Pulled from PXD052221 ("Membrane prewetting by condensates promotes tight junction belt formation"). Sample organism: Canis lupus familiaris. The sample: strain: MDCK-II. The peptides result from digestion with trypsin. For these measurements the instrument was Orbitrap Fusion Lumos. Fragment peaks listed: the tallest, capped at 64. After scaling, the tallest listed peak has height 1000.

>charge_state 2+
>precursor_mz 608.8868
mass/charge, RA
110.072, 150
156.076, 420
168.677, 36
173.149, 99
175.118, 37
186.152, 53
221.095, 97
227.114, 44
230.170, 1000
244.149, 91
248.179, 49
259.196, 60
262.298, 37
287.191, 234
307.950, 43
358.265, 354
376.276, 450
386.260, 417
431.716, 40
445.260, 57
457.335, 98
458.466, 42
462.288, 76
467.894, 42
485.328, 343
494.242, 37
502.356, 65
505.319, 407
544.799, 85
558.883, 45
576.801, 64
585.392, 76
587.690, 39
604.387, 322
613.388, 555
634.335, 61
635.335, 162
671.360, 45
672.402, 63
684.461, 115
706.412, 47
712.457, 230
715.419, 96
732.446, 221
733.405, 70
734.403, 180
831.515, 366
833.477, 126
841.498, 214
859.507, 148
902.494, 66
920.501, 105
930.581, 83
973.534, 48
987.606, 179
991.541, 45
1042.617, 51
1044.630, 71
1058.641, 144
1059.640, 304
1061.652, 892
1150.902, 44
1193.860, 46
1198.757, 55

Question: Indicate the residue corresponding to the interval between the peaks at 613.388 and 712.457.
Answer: A gap of 99.069 fits valine (V), residue mass 99.068.

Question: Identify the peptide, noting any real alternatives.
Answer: (tmt)-GVVQVEK(tmt) (99%)

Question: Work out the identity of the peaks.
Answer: 376.276 = y1; 505.319 = y2; 604.387 = y3; 732.446 = y4; 831.515 = y5; 930.581 = y6; 287.191 = b1; 386.260 = b2; 485.328 = b3; 613.388 = b4; 712.457 = b5; 841.498 = b6; 715.419 = y4-NH3; 259.196 = a1; 358.265 = a2; 457.335 = a3; 585.392 = a4; 684.461 = a5; 230.170 = cleaved tag

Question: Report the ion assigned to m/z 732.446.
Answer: m/z 732.446 represents y4, namely the last 4 residues (QVEK), charge 1+.

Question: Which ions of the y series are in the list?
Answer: y1, y2, y3, y4, y5 and y6.